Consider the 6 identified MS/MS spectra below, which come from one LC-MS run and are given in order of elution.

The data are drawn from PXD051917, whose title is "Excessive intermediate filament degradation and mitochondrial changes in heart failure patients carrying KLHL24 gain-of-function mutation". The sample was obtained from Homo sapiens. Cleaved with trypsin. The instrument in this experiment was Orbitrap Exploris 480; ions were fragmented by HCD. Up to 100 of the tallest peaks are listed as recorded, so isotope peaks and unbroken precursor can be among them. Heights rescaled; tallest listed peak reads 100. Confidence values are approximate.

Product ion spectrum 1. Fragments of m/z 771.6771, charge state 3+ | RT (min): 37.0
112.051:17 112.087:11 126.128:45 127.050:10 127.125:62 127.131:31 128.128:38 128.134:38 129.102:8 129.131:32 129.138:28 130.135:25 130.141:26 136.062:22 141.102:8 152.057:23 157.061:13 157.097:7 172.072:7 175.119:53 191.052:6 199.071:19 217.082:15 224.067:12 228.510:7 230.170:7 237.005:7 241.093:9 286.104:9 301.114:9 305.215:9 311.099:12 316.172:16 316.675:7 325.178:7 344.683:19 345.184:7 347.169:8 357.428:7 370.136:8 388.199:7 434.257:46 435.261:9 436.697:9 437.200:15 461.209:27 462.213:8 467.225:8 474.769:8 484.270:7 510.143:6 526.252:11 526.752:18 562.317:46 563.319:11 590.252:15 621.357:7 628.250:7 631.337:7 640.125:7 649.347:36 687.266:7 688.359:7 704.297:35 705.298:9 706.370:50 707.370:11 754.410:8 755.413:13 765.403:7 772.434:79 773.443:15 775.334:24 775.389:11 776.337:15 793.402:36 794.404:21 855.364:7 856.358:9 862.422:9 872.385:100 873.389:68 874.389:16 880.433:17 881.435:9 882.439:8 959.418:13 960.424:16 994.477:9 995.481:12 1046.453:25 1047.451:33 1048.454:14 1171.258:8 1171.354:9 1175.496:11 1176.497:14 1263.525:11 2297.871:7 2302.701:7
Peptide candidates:
1. [+304.2071]-EQSGSSNGSESSPANENGDR	99%
Assignments: 872.385 = y8 | 873.389 = y8 isotope | 127.125 = tag reporter | 175.119 = y1 | 706.370 = b4 | 562.317 = b2 | 434.257 = b1 | 126.128 = tag reporter | 128.134 = tag reporter | 128.128 = tag reporter | 649.347 = b3 | 793.402 = b5 | 704.297 = y6 | 129.131 = tag reporter | 127.131 = tag reporter | 129.138 = tag reporter | 461.209 = y4 | 130.141 = tag reporter | 130.135 = tag reporter | 1046.453 = y10 | 775.334 = y7 | 794.404 = b5 isotope | 199.071 = int(SE-H2O) | 880.433 = b6 | 874.389 = y8 2nd isotope | 217.082 = int(SE) | 590.252 = y5 | 776.337 = y7 isotope | 1176.497 = y11 isotope | 959.418 = y9 | 563.319 = b2 isotope | 707.370 = b4 isotope | 775.389 = b5-H2O | 112.087 = R-NH3 immonium | 1175.496 = y11 | 705.298 = y6 isotope | 862.422 = b6-H2O | 305.215 = tag ion | 436.697 = y8²⁺ | 881.435 = b6 isotope | 435.261 = b1 isotope | 994.477 = b7 | 301.114 = int(ENG) | 462.213 = y4 isotope | 882.439 = b6 2nd isotope | 347.169 = y3 | 688.359 = b4-H2O | 765.403 = a5 | 172.072 = int(NG) | 855.364 = y8-NH3 | 621.357 = a3 | 631.337 = b3-H2O | 687.266 = y6-NH3

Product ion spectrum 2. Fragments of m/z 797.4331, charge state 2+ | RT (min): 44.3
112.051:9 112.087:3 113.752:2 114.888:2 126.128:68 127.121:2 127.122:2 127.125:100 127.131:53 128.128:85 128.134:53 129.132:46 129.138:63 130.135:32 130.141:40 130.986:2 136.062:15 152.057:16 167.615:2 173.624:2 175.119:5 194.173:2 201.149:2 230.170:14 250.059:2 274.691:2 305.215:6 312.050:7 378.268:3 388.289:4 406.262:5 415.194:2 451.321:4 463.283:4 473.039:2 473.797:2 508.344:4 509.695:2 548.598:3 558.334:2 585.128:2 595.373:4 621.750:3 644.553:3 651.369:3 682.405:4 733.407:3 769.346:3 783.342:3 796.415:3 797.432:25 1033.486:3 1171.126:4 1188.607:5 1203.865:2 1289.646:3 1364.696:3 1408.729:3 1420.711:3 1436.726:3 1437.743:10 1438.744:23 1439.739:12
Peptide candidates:
1. [+304.2071]-TGSTSSSSSGK[+304.2071]	99%
Assignments: 127.125 = tag reporter | 128.128 = tag reporter | 126.128 = tag reporter | 129.138 = tag reporter | 128.134 = tag reporter | 127.131 = tag reporter | 129.132 = tag reporter | 130.141 = tag reporter | 130.135 = tag reporter | 797.432 = parent²⁺ | 305.215 = tag ion | 406.262 = b1 | 1188.607 = y10 | 451.321 = y1 | 595.373 = y3 | 508.344 = y2 | 463.283 = b2 | 682.405 = y4 | 378.268 = a1 | 651.369 = b4 | 127.121 = tag reporter | 127.122 = tag reporter

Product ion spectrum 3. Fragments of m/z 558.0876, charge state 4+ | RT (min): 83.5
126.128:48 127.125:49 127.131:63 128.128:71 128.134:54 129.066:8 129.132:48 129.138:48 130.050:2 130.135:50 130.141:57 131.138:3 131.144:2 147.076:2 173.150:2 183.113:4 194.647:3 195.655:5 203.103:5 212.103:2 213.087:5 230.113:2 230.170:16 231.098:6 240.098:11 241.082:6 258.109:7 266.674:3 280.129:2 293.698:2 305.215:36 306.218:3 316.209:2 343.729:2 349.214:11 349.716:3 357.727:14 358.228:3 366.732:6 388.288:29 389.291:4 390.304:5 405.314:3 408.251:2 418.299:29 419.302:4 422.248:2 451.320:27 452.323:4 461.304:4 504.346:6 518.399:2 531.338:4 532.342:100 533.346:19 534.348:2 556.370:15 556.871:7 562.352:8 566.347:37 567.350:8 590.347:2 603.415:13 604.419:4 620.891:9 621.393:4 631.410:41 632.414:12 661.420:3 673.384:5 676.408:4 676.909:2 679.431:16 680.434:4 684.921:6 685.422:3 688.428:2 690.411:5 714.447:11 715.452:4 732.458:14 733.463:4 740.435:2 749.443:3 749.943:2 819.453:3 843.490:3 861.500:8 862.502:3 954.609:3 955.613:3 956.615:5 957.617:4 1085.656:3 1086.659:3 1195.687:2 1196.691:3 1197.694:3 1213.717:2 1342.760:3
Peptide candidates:
1. [+304.2071]-LNVTEQEK[+304.2071]IDK[+304.2071]	99%
Assignments: 532.342 = b2 | 128.128 = tag reporter | 127.131 = tag reporter | 130.141 = tag reporter | 128.134 = tag reporter | 130.135 = tag reporter | 127.125 = tag reporter | 126.128 = tag reporter | 129.132 = tag reporter | 129.138 = tag reporter | 631.410 = b3 | 566.347 = y2 | 305.215 = tag ion | 418.299 = b1 | 451.320 = y1 | 533.346 = b2 isotope | 679.431 = y3 | 556.370 = y4²⁺ | 732.458 = b4 | 603.415 = a3 | 632.414 = b3 isotope | 240.098 = int(EQ-H2O) | 714.447 = b4-H2O | 620.891 = y5²⁺ | 562.352 = int(EK[+304.2071]) | 567.350 = y2 isotope | 861.500 = b5 | 258.109 = int(EQ) | 556.871 = y4²⁺ isotope | 231.098 = int(TE) | 504.346 = a2 | 684.921 = y6²⁺ | 390.304 = a1 | 690.411 = int(QEK[+304.2071]) | 203.103 = int(TE-CO) | 213.087 = int(TE-H2O) | 621.393 = y5²⁺ isotope | 419.302 = b1 isotope | 733.463 = b4 isotope | 452.323 = y1 isotope | 676.408 = y6-NH3²⁺ | 680.434 = y3 isotope | 715.452 = b4-H2O isotope | 604.419 = a3 isotope | 749.443 = y7²⁺ | 131.138 = tag reporter | 685.422 = y6²⁺ isotope | 862.502 = b5 isotope | 661.420 = y3-H2O | 306.218 = tag ion isotope | 843.490 = b5-H2O | 819.453 = int(EQEK[+304.2071]) | 676.909 = y6-NH3²⁺ isotope | 230.113 = int(EQ-CO) | 749.943 = y7²⁺ isotope | 740.435 = y7-H2O²⁺ | 534.348 = b2 2nd isotope | 131.144 = tag reporter

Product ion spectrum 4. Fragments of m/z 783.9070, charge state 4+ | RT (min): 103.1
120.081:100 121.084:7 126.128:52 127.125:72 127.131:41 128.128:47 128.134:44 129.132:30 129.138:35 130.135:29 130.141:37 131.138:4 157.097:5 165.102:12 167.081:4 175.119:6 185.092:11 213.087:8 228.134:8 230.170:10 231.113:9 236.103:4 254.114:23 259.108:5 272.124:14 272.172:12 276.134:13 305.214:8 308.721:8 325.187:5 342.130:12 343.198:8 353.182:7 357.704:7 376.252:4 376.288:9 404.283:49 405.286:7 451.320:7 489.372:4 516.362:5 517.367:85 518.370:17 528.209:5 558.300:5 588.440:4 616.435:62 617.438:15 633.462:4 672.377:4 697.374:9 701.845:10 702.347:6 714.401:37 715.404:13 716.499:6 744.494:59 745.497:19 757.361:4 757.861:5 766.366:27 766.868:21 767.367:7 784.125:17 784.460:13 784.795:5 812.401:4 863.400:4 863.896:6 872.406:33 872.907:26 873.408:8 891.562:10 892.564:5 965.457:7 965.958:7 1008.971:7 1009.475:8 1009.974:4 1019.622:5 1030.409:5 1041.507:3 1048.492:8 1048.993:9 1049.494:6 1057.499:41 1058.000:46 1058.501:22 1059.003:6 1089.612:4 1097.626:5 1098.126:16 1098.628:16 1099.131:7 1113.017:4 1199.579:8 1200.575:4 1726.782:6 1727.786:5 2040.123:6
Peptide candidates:
1. [+304.2071]-VIVQFQPSSVPDEWGTTQDGQTRPR	99%
Assignments: 120.081 = F immonium | 517.367 = b2 | 127.125 = tag reporter | 616.435 = b3 | 744.494 = b4 | 126.128 = tag reporter | 404.283 = b1 | 128.128 = tag reporter | 1058.000 = y19²⁺ isotope | 128.134 = tag reporter | 127.131 = tag reporter | 1057.499 = y19²⁺ | 714.401 = y6 | 130.141 = tag reporter | 129.138 = tag reporter | 872.406 = y15²⁺ | 129.132 = tag reporter | 130.135 = tag reporter | 766.366 = y13²⁺ | 872.907 = y15²⁺ isotope | 254.114 = int(PSS-H2O) | 1058.501 = y19²⁺ 2nd isotope | 766.868 = y13²⁺ isotope | 745.497 = b4 isotope | 518.370 = b2 isotope | 617.438 = b3 isotope | 272.124 = int(PSS) | 715.404 = y6 isotope | 276.134 = int(QF) | 272.172 = y2 | 342.130 = int(PDE) | 185.092 = int(PS) | 701.845 = y12²⁺ | 891.562 = b5 | 376.288 = a1 | 1048.993 = y19-H2O²⁺ isotope | 697.374 = y6-NH3 | 228.134 = int(VQ) | 873.408 = y15²⁺ 2nd isotope | 1009.475 = y18²⁺ isotope | 1048.492 = y19-H2O²⁺ | 1199.579 = y11-NH3 | 213.087 = int(PD) | 305.214 = tag ion | 965.457 = y17²⁺ | 405.286 = b1 isotope | 767.367 = y13²⁺ 2nd isotope | 357.704 = y6²⁺ | 1008.971 = y18²⁺ | 121.084 = F immonium isotope | 965.958 = y17²⁺ isotope | 1059.003 = y19²⁺ 3rd isotope | 716.499 = a4 | 702.347 = y12²⁺ isotope | 175.119 = y1 | 1726.782 = y15-NH3 | 1049.494 = y19-H2O²⁺ 2nd isotope | 863.896 = y15-NH3²⁺ | 528.209 = int(PDEW) | 1019.622 = b6 | 157.097 = int(PS-CO) | 892.564 = b5 isotope | 757.861 = y13-H2O²⁺ isotope | 1727.786 = y15-NH3 isotope | 757.361 = y13-H2O²⁺ | 489.372 = a2 | 167.081 = int(PS-H2O) | 1200.575 = y11-NH3 isotope | 588.440 = a3 | 1009.974 = y18²⁺ 2nd isotope | 863.400 = y15-H2O²⁺ | 1113.017 = y20-NH3²⁺ | 131.138 = tag reporter | 812.401 = y7-NH3 | 1041.507 = y9-NH3

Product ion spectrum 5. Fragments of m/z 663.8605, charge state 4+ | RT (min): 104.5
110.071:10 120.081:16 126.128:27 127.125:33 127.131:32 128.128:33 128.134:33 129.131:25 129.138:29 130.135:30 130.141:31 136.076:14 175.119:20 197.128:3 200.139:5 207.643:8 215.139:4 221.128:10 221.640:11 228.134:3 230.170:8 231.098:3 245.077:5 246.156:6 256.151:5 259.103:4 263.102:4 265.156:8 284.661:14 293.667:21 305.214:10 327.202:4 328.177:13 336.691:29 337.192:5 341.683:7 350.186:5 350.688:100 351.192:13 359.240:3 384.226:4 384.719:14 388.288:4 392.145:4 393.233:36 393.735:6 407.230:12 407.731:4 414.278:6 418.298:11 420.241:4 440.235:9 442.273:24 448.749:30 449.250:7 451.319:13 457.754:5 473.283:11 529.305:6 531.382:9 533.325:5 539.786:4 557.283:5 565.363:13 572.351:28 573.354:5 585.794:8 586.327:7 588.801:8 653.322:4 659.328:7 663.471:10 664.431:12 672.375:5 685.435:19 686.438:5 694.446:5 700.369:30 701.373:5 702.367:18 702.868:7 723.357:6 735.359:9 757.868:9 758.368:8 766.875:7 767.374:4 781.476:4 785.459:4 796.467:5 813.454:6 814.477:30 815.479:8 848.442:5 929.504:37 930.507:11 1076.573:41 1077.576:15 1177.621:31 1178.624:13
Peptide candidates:
1. [+304.2071]-SGGGGDIHQGFQSLLTEVNK[+304.2071]	90%
Assignments: 128.128 = tag reporter | 127.125 = tag reporter | 128.134 = tag reporter | 127.131 = tag reporter | 130.141 = tag reporter | 130.135 = tag reporter | 129.138 = tag reporter | 126.128 = tag reporter | 129.131 = tag reporter | 120.081 = F immonium | 451.319 = y1 | 565.363 = y2 | 305.214 = tag ion | 110.071 = H immonium | 757.868 = b13-H2O²⁺ | 735.359 = b6 | 758.368 = b13-H2O²⁺ isotope | 585.794 = b10²⁺ | 659.328 = b11²⁺ | 766.875 = b13²⁺ | 723.357 = b12²⁺ | 848.442 = b7 | 557.283 = b9²⁺ | 767.374 = b13²⁺ isotope

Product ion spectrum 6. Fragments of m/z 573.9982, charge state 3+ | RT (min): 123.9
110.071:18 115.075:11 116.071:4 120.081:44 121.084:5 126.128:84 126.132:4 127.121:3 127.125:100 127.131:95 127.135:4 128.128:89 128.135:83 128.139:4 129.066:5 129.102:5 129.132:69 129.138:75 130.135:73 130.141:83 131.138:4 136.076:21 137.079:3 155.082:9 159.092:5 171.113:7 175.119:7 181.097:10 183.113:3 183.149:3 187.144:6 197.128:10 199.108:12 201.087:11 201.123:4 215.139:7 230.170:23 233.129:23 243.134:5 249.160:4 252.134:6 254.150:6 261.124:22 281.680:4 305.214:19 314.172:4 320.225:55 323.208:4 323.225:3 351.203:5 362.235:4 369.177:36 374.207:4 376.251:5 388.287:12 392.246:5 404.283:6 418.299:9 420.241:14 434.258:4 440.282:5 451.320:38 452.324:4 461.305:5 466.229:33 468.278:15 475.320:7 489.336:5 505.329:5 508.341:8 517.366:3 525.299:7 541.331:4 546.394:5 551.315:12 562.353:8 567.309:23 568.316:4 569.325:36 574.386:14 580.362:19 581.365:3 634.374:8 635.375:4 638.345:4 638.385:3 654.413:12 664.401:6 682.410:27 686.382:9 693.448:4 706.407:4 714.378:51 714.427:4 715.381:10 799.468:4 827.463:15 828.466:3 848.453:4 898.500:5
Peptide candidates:
1. [+304.2071]-DFFLAELEK[+304.2071]	99%
Assignments: 127.125 = tag reporter | 127.131 = tag reporter | 128.128 = tag reporter | 126.128 = tag reporter | 128.135 = tag reporter | 130.141 = tag reporter | 129.138 = tag reporter | 130.135 = tag reporter | 129.132 = tag reporter | 714.378 = b3 | 120.081 = F immonium | 451.320 = y1 | 567.309 = b2 | 580.362 = y2 | 305.214 = tag ion | 827.463 = b4 | 420.241 = b1 | 715.381 = b3 isotope | 686.382 = a3 | 562.353 = y2-H2O | 392.246 = a1 | 121.084 = F immonium isotope | 898.500 = b5 | 693.448 = y3 | 452.324 = y1 isotope | 568.316 = b2 isotope | 281.680 = y2-H2O²⁺ | 127.135 = tag reporter | 314.172 = int(LAE) | 131.138 = tag reporter | 799.468 = a4 | 128.139 = tag reporter | 126.132 = tag reporter | 127.121 = tag reporter | 581.365 = y2 isotope | 828.466 = b4 isotope